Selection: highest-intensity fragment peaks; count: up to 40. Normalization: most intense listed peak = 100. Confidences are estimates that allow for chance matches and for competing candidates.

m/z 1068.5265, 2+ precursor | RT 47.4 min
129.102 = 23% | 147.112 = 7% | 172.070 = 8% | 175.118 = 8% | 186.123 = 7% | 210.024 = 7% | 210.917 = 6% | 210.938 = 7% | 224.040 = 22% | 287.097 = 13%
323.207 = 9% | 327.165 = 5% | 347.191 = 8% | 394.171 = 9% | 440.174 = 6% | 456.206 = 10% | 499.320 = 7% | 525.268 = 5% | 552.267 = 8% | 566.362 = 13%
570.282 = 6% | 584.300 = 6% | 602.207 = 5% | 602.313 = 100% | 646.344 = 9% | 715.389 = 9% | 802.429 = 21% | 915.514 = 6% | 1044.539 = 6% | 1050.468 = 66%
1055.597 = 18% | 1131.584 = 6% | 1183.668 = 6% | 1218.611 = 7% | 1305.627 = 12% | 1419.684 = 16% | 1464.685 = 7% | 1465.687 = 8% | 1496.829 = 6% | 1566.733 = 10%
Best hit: GLNGDLFNSSSEISLPSAAEK
P(correct): 0.99
PTMs: none | Chemical formula: C91H146N24O35 | Calculated monoisotopic mass: 2135.0382 Da | Precursor mass error: +0.1 ppm | Share of listed intensity explained: 57% | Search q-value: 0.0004
Fragment assignments: {"y1-H2O": 129.102, "y1": 147.112, "internal NG": 172.070, "internal NGD": 287.097, "internal PSAA": 327.165, "y3": 347.191, "b5-NH3": 440.174, "internal PSAAE": 456.206, "b6-H2O": 552.267, "b6": 570.282, "y6-H2O": 584.300, "y6": 602.313, "y7": 715.389, "y8": 802.429, "y9": 915.514, "y10": 1044.539, "y11": 1131.584, "y12": 1218.611, "y13": 1305.627, "y14": 1419.684, "y15": 1566.733}

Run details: The sample was digested using trypsin. Spectra were acquired on Q Exactive HF.